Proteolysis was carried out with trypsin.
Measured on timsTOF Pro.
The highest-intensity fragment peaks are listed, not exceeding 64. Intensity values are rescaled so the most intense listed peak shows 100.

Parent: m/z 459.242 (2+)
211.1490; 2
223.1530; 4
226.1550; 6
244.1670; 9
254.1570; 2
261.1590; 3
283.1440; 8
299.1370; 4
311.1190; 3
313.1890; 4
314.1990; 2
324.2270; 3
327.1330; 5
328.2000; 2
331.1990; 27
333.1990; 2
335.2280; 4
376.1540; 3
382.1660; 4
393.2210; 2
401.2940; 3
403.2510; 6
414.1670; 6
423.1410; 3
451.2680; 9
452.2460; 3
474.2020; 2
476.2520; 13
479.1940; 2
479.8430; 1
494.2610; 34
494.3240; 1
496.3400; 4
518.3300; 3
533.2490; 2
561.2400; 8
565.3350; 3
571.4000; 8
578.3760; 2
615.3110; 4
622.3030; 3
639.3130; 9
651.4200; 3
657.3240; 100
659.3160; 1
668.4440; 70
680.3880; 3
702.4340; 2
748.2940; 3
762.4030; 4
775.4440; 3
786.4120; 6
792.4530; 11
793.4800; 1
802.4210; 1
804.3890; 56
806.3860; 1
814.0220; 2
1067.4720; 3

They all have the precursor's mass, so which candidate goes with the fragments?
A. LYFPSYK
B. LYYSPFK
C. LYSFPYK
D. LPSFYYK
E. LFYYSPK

E: LFYYSPK. The b and y ion matches total 2 for A, 1 for B, 1 for C, 1 for D and 6 for E.

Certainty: 99%
Ion assignments:
| m/z | ion |
|---|---|
| 226.1550 | y2-H2O |
| 244.1670 | y2 |
| 261.1590 | b2 |
| 299.1370 | internal YY-CO |
| 313.1890 | y3-H2O |
| 327.1330 | internal YY |
| 331.1990 | y3 |
| 414.1670 | internal YYS |
| 474.2020 | internal FYY |
| 476.2520 | y4-H2O |
| 494.2610 | y4 |
| 639.3130 | y5-H2O |
| 657.3240 | y5 |
| 804.3890 | y6 |